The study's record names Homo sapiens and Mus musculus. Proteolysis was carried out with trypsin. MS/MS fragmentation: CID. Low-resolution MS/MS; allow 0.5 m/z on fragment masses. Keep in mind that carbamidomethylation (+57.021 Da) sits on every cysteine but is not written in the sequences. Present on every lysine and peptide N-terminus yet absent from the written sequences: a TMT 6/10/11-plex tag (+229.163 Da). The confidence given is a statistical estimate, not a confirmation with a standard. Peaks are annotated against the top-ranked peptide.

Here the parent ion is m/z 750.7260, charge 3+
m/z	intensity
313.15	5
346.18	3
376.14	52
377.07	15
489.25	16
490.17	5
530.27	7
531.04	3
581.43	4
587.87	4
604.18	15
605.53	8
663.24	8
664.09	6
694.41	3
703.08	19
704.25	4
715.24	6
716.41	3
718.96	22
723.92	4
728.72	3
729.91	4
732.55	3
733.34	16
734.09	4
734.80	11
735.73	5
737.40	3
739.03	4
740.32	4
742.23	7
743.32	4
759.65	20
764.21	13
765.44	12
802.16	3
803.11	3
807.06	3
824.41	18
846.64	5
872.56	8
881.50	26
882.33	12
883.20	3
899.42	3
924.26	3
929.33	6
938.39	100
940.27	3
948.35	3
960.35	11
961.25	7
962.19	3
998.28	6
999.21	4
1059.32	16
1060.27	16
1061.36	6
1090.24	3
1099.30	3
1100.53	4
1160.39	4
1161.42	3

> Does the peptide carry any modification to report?
None to report.

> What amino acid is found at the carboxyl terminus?
Lysine (K).

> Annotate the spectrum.
938.39 → b15++
376.14 → y1
881.50 → b14++
759.65 → b12++
703.08 → b11++
733.34 → y4
1059.32 → b8
489.25 → y2
604.18 → y3
377.07 → y1 isotope
764.21 → b5
734.80 → y11-H2O++
960.35 → b7
872.56 → b14-H2O++
663.24 → b4
961.25 → b7 isotope
530.27 → b8++
490.17 → y2 isotope
1160.39 → b9
1161.42 → b9 isotope

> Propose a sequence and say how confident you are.
CGSETPVVTDELEDLK
How sure: 99%

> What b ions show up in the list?
b4, b5, b7, b8, b9, b11, b12, b14 and b15.